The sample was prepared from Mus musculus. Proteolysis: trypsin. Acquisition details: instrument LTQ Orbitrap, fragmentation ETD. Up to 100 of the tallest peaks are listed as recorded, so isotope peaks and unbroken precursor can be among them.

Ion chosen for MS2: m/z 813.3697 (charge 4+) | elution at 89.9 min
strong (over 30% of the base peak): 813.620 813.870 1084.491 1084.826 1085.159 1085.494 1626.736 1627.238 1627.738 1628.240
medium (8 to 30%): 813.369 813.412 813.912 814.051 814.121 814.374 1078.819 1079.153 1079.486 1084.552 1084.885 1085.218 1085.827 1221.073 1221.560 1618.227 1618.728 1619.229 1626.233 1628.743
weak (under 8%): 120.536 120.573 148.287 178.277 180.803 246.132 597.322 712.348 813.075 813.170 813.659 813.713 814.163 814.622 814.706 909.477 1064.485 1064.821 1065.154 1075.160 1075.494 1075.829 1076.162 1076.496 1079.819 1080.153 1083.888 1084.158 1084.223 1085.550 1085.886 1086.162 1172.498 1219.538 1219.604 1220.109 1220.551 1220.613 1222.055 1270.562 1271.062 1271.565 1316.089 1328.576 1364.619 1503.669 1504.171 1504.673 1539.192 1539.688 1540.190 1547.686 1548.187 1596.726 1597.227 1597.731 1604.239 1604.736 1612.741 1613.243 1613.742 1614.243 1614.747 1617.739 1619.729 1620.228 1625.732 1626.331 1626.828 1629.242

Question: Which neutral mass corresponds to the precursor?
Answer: Subtract 1.00728 from the m/z and multiply the result by 4: 3249.450 Da.

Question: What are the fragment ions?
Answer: 246.132 z2, 597.322 z5, 712.348 z6, 909.477 c9, 1270.562 c23^2+, 1503.669 c27^2+, 1219.538 z10+1, 813.369 p^4+, 1084.158 p^3+, 1625.732 p^2+, 813.620 p^4+ iso1, 813.870 p^4+ iso2, 814.121 p^4+ iso3, 1271.062 c23^2+ iso1, 1271.565 c23^2+ iso2, 1504.171 c27^2+ iso1, 1504.673 c27^2+ iso2

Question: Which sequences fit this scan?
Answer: ASDPHLGTLSPEDSELETHDM(+15.99)FPDTIHSR, probability 0.99

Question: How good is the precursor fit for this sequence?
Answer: -0.7 ppm, based on a calculated m/z of 813.3703.

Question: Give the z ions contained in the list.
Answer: z2, z5 and z6.

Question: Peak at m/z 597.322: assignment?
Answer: That peak, m/z 597.322, is z5: the last 5 residues (TIHSR), charge 1+.

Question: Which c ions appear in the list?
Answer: c9, c23 and c27.